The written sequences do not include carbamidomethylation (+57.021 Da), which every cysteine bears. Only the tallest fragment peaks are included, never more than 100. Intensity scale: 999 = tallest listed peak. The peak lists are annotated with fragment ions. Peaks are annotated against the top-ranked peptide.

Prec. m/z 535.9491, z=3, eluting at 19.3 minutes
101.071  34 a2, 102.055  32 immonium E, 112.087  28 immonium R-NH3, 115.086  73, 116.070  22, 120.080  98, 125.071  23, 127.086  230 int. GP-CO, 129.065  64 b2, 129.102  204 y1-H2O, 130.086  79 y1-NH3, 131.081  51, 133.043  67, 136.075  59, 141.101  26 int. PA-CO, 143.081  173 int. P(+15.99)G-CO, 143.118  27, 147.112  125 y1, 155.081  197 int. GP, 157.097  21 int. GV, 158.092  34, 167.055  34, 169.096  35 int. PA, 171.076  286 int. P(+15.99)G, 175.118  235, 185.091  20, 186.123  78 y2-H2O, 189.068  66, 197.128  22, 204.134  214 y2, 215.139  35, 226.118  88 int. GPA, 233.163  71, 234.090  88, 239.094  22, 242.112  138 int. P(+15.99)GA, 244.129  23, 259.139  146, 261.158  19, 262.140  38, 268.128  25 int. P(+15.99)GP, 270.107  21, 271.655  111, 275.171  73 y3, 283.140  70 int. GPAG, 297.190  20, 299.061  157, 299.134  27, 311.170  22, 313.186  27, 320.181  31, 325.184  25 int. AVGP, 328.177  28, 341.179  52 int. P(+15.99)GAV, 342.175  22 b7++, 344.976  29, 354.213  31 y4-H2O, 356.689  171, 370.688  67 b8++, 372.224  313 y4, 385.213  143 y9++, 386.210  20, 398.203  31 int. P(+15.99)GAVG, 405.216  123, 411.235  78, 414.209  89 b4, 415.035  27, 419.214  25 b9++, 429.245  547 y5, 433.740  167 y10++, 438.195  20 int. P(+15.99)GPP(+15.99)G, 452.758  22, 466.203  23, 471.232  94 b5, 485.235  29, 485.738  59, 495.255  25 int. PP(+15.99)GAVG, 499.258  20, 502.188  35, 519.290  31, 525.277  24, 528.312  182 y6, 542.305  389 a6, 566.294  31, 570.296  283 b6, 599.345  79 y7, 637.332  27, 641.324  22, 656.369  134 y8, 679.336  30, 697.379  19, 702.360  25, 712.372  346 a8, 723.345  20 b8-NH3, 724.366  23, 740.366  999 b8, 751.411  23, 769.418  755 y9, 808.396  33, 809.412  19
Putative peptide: AGERGVP(+15.99)GPP(+15.99)GAVGPAGK (0.90)
Modifications: oxidation on P7 and oxidation on P10
Monoisotopic mass: 1604.8271 Da
Precursor error: -1.0 ppm
Protein: Collagen alpha-1(I) chain (COL1A1, P02452)
Location: 595-612
Species: Homo sapiens
Residues whose order the peaks leave open: A1-G2, E3-R4

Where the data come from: The specimen is from Homo sapiens. Experimental condition: material: normal palmar fascia explant tissue; clinical group: normal (carpal tunnel surgery control). Digestion enzyme: trypsin. The experiment used Q Exactive as its mass spectrometer.